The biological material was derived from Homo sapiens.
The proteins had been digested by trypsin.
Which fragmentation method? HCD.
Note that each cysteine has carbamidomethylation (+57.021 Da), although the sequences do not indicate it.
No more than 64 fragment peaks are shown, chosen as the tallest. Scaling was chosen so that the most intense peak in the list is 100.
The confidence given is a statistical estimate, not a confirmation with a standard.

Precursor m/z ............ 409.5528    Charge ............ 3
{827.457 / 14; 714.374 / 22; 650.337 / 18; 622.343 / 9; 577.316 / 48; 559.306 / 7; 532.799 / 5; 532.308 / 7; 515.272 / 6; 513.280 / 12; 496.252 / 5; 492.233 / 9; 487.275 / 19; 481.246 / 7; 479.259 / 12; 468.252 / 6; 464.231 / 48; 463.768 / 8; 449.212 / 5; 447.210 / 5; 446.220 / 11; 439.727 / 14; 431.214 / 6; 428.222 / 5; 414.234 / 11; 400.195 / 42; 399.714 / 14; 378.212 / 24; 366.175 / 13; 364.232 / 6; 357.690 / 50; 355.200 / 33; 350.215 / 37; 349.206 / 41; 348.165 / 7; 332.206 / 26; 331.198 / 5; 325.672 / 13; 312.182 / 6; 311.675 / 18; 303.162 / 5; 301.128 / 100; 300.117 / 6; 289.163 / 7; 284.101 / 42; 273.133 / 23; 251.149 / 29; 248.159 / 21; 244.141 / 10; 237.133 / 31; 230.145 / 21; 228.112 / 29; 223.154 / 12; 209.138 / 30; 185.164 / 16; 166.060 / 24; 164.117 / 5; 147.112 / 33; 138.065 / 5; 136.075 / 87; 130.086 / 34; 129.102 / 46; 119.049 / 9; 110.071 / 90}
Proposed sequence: YHVLHIN[+0.9840]TTK
Estimated confidence: almost certain, 99%
Other candidates: none
Molecular formula: C56H87N15O16
Matched intensity: 77%
Bonds covered: 9 of 9
Measured neutral mass: 1225.637 Da
Peak labels: 301.128: b2 | 110.071: imm. H | 136.075: imm. Y | 357.690: y6^2 | 464.231: y4 | 577.316: y5 | 129.102: y1-18 | 400.195: b3 | 349.206: y3 | 350.215: int HVL | 130.086: y1-17 | 147.112: y1 | 355.200: y9^3 | 237.133: int HV | 209.138: int HV-28 | 251.149: int LH | 273.133: a2 | 714.374: y6 | 248.159: y2 | 487.275: int HVLH | 650.337: b5 | 827.457: y7 | 439.727: b7^2 | 325.672: b5^2 | 366.175: int HIN[+0.9840] | 223.154: int LH-28 | 513.280: b4 | 479.259: int LHIN[+0.9840] | 414.234: y7^2 | 446.220: y4-18 | 622.343: a5 | 463.768: y8^2 | 289.163: y5^2 | 481.246: b8-18^2 | 559.306: y5-18 | 364.232: int LHI | 431.214: b7-17^2 | 331.198: y3-18 | 447.210: y4-17